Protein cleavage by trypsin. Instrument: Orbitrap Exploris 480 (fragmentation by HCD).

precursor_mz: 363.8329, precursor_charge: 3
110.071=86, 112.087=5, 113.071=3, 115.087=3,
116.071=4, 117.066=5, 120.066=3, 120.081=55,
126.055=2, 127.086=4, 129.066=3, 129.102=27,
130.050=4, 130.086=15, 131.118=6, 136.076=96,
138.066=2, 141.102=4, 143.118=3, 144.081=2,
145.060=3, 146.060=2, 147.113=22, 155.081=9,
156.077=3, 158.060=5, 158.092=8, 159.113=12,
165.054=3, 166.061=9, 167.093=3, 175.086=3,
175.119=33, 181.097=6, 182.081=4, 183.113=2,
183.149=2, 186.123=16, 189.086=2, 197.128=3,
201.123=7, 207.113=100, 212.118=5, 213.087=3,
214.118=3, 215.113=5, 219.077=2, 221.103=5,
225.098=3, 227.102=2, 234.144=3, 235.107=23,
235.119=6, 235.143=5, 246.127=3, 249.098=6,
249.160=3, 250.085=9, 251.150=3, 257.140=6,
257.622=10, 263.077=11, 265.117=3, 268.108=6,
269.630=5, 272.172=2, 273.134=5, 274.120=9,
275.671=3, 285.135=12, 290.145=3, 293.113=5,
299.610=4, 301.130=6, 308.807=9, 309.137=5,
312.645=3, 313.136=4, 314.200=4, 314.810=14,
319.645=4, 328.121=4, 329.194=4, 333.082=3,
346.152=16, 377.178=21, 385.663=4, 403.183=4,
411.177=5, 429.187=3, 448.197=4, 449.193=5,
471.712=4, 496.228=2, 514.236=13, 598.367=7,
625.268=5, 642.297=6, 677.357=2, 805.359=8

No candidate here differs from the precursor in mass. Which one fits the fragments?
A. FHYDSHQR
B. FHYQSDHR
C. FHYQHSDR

FHYQHSDR, candidate C. Counting the matched b and y ions gives 7 for A, 9 for B and 11 for C.

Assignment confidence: firm
Assigned peaks: 175.119: y1, 290.145: y2, 377.178: y3, 514.236: y4, 257.622: y4++, 642.297: y5, 805.359: y6, 403.183: y6++, 471.712: y7++, 314.810: y7+++, 285.135: b2, 448.197: b3, 158.092: y1-NH3, 496.228: y4-H2O, 625.268: y5-NH3, 312.645: y5-H2O++, 313.136: y5-NH3++, 257.140: a2, 225.098: int HS, 273.134: int HY-CO, 301.130: int HY, 429.187: int HYQ, 110.071: H immonium, 112.087: R-NH3 immonium, 120.081: F immonium, 136.076: Y immonium